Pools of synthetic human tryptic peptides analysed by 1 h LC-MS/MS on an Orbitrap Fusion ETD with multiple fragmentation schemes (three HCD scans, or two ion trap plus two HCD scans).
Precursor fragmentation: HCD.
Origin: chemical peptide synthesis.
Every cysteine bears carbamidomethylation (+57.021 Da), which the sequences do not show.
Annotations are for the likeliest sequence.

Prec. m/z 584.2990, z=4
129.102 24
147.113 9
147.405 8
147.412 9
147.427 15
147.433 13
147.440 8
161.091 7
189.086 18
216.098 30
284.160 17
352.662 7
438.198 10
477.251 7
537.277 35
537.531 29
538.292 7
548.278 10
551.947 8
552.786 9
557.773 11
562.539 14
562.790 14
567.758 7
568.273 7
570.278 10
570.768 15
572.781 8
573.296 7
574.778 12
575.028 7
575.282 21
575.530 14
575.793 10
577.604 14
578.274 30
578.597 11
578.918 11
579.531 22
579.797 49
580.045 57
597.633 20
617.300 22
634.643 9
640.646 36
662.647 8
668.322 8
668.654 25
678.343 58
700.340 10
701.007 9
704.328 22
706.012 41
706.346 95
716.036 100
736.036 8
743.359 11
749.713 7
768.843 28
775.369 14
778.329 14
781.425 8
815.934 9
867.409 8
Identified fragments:
ion	m/z
y1-H2O	129.102
y1	147.113
a2	161.091
b2	189.086
b3-H2O	284.160
y5++	352.662
y17++++	537.277
y17++++ 13C	537.531
y13+++	551.947
y18++++	562.539
y18++++ 13C	562.790
precursor-H2O++++	579.797
precursor-NH3++++	580.045
y14+++	597.633
y15+++	640.646
y16+++	678.343
y17+++	716.036
y18+++	749.713
b14++	815.934
First choice: STLIEHQRIHTGEKPYHCK (90%)
Mods: only the fixed ones
Chemical formula: C101H160N32O30S
Error: -1.3 ppm
Intensity explained: 43%
Measured neutral mass: 2333.167 Da
Order taken from the database: Q7-K14, P15-C18